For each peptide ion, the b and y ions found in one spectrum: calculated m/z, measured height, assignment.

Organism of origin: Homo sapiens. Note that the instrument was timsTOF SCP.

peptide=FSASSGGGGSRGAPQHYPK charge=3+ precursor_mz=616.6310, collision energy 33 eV
393.177 47 b4
407.229 58 y3
544.288 75 y4
594.252 66 b7
656.331 41 y13²⁺
684.842 52 y14²⁺
721.332 52 b16²⁺
728.358 55 y15²⁺
771.874 57 y16²⁺
807.393 46 y17²⁺
850.909 100 y18²⁺
851.390 14 b18²⁺

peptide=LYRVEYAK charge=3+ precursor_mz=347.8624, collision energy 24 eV
218.150 40 y2
277.155 26 b2
381.213 33 y3
383.216 98 y6²⁺
433.256 36 b3
464.748 100 y7²⁺
510.256 51 y4
532.324 36 b4
609.324 37 y5
661.367 11 b5
824.430 48 b6

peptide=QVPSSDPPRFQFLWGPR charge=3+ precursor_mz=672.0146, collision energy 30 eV
325.187 25 b3
652.357 57 y10²⁺
700.883 100 y11²⁺
758.396 52 y12²⁺
801.912 60 y13²⁺
845.428 30 y14²⁺
893.955 37 y15²⁺

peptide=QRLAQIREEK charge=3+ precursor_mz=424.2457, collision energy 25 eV
276.155 38 y2
281.153 51 y4²⁺
285.167 35 b2
337.695 38 y5²⁺
398.251 23 b3
401.725 36 y6²⁺
405.198 24 y3
433.770 33 b7²⁺
469.288 36 b4
493.785 43 y8²⁺
498.291 30 b8²⁺
561.299 38 y4
562.812 100 b9²⁺
571.836 47 y9²⁺
597.347 20 b5
674.383 34 y5
710.431 25 b6
802.442 36 y6
873.479 33 y7
986.563 23 y8

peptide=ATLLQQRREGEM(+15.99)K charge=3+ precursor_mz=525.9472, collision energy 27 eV
294.148 34 y2
484.293 54 b8²⁺
525.261 15 y8²⁺
527.319 37 b5
548.815 52 b9²⁺
589.291 73 y9²⁺
609.255 22 y5
641.847 69 b11²⁺
645.833 49 y10²⁺
702.375 82 y11²⁺
715.364 58 b12²⁺
752.899 100 y12²⁺

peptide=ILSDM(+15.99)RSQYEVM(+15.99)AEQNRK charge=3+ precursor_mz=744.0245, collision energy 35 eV
373.201 98 y6²⁺
446.719 70 y7²⁺
496.253 84 y8²⁺
545.315 63 y4
560.774 83 y9²⁺
620.287 65 b10²⁺
669.822 18 b11²⁺
674.358 37 y5
706.335 81 y11²⁺
743.339 90 b12²⁺
745.395 32 y6
778.858 47 b13²⁺
892.431 78 y7
901.420 100 y14²⁺
947.461 36 b8
991.499 27 y8
1002.449 88 y16²⁺
1058.991 50 y17²⁺

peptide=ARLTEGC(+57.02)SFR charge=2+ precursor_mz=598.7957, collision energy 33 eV
322.187 100 y2
341.230 83 b3
409.219 58 y3
571.320 56 b5
626.271 91 y5
755.314 36 y6
788.372 34 b7
856.362 51 y7
1022.472 17 b9

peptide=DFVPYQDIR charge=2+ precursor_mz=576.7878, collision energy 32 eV
263.103 41 b2
288.203 60 y2
362.171 32 b3
403.230 24 y3
531.289 34 y4
694.352 30 y5
791.405 100 y6
890.473 14 y7
978.457 11 b8

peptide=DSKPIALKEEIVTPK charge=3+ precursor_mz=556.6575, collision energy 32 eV
244.166 54 y2
331.161 54 b3
345.213 49 y3
428.214 48 b4
444.282 55 y4
472.277 65 y8²⁺
491.782 97 b9²⁺
541.298 42 b5
556.303 42 b10²⁺
557.366 51 y5
564.337 71 y10²⁺
612.335 88 b6
612.845 67 b11²⁺
620.879 45 y11²⁺
662.380 51 b12²⁺
669.406 80 y12²⁺
686.408 50 y6
725.419 52 b7
733.453 45 y13²⁺
761.430 23 b14²⁺
776.969 41 y14²⁺
815.451 100 y7
853.514 39 b8
943.546 36 y8
1056.630 5 y9
1111.599 27 b10
1127.667 28 y10

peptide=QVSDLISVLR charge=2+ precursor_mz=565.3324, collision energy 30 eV
288.203 51 y2
315.166 63 b3
387.271 57 y3
474.303 77 y4
543.277 35 b5
587.388 46 y5
656.361 56 b6
700.472 63 y6
815.499 14 y7
902.531 100 y8
1001.599 22 y9

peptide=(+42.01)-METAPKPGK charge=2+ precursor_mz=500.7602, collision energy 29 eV
301.187 80 y3
303.101 36 b2
404.149 35 b3
429.282 77 y4
526.335 80 y5
597.372 100 y6
698.420 57 y7
827.462 50 y8
854.408 30 b8

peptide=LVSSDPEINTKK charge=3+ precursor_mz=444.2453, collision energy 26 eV
213.160 38 b2
275.208 46 y2
366.716 56 y6²⁺
376.255 32 y3
415.243 79 y7²⁺
472.756 9 y8²⁺
490.298 36 y4
502.251 31 b5
559.788 85 y10²⁺
603.382 35 y5
728.346 21 b7
732.425 28 y6
829.478 100 y7
944.505 27 y8
955.473 27 b9
1031.537 32 y9
1118.569 19 y10

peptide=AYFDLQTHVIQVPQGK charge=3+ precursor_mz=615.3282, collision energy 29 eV
382.176 90 b3
429.246 84 y4
594.806 100 b10²⁺
674.391 89 y12²⁺
731.904 86 y13²⁺
805.438 89 y14²⁺